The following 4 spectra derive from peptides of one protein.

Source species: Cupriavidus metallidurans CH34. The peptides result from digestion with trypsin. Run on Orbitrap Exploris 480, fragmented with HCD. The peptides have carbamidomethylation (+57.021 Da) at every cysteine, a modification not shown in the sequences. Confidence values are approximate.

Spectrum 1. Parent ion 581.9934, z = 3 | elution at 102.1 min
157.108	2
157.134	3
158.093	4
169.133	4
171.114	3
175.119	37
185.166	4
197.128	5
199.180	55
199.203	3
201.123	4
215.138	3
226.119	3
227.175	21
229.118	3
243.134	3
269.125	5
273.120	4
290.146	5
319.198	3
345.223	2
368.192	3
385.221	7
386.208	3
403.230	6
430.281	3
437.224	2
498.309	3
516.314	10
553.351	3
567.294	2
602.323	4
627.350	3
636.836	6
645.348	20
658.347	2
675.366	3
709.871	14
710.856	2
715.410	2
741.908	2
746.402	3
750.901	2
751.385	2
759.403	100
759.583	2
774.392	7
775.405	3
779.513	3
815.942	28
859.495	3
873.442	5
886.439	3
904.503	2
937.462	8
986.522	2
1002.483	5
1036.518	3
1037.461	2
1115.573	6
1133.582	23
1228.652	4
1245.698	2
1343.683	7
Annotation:
175.119 → y1
290.146 → y2
403.230 → y3
516.314 → y4
774.392 → y6
937.462 → y7
1133.582 → y9
567.294 → y9 2+
709.871 → y11 2+
759.403 → y12 2+
815.942 → y13 2+
227.175 → b2
1228.652 → b10
157.108 → y1-H2O
158.093 → y1-NH3
273.120 → y2-NH3
385.221 → y3-H2O
498.309 → y4-H2O
627.350 → y5-H2O
1115.573 → y9-H2O
636.836 → y10-NH3 2+
199.180 → a2
169.133 → int PV-CO
197.128 → int PV
201.123 → int VE-CO
215.138 → int EL-CO
229.118 → int VE
243.134 → int EL
Match: LLVERPVYEELLDR [0.99]

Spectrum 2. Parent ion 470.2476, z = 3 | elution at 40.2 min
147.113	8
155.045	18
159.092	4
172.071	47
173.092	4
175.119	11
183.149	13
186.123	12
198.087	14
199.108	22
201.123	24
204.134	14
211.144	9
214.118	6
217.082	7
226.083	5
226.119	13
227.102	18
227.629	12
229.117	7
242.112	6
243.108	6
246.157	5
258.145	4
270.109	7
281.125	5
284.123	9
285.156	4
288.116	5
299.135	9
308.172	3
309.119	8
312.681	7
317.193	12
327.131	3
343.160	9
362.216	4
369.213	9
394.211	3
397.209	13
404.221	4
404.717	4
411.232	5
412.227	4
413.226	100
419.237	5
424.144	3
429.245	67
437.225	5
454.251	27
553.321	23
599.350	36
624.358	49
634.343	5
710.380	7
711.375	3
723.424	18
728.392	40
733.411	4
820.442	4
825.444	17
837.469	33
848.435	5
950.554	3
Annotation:
175.119 → y1
246.157 → y2
317.193 → y3
454.251 → y4
227.629 → y4 2+
553.321 → y5
624.358 → y6
312.681 → y6 2+
723.424 → y7
362.216 → y7 2+
837.469 → y8
419.237 → y8 2+
950.554 → y9
413.226 → y12 3+
172.071 → b2
243.108 → b3
437.225 → y4-NH3
820.442 → y8-NH3
155.045 → b2-NH3
226.083 → b3-NH3
327.131 → b4-NH3
270.109 → int ATD-H2O
285.156 → int NVA
288.116 → int ATD
308.172 → int AVH
343.160 → int DIN
Match: GNATDINVAVHAAR [0.99]
Likely also present: LPEGLPQGK (2+), giving y1 147.113, y2 204.134, b2 211.144, b4 397.209, y4 429.245, y6 599.350, y7 728.392, y8 825.444

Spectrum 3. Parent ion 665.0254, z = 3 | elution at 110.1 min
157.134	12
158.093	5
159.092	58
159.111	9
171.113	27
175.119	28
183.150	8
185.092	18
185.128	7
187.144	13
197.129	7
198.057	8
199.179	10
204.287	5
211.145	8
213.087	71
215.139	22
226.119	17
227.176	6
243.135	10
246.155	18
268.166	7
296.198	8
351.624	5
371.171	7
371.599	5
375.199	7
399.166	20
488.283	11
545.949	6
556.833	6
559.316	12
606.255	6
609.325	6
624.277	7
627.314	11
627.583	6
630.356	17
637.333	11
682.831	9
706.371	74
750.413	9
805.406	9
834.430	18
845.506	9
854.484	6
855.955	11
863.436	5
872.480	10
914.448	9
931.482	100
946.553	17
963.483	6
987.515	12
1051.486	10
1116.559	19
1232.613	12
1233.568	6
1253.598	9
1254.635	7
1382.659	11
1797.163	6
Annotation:
175.119 → y1
246.155 → y2
375.199 → y3
488.283 → y4
559.316 → y5
630.356 → y6
872.480 → y8
987.515 → y9
1116.559 → y10
1253.598 → y11
627.314 → y11 2+
1382.659 → y12
171.113 → b2
158.093 → y1-NH3
854.484 → y8-H2O
682.831 → y12-H2O 2+
1232.613 → b11-H2O
Match: VALTLIEHEDELAALEAR [0.99]

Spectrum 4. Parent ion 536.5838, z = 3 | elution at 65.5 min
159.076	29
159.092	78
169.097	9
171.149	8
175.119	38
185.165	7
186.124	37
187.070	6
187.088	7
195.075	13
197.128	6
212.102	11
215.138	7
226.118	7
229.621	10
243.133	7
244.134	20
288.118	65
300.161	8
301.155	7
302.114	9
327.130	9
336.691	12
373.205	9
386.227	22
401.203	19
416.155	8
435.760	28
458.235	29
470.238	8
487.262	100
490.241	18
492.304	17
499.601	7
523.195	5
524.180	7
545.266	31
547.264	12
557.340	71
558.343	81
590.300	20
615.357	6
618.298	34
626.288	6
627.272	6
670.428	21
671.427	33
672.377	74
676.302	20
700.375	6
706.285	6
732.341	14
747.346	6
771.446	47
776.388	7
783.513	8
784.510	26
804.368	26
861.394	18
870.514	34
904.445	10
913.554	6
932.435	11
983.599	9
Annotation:
175.119 → y1
458.235 → y4
229.621 → y4 2+
545.266 → y5
676.302 → y6
747.346 → y7
490.241 → b4
547.264 → b5
618.298 → b6
804.368 → b7
861.394 → b8
932.435 → b9
590.300 → a6
776.388 → a7
904.445 → a9
159.092 → Imm-W
Match: RAFDGAWGAMSPADR [0.99]
Likely also present: NPNDWIVVGKPQSR (3+), giving b2 212.102, y4 487.262, y5 615.357, y6 672.377, y7 771.446, y8 870.514, y9 983.599

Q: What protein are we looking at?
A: Gamma-Glu-gamma-aminobutyraldehyde dehydrogenase, NAD(P)H-dependent (puuC, Q1LQL3).

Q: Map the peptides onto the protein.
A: GNATDINVAVHAAR (37-50), RAFDGAWGAMSPADR (51-65), VALTLIEHEDELAALEAR (72-89), LLVERPVYEELLDR (287-300).

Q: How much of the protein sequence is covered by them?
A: Of 478 residues, they cover 61 (13%).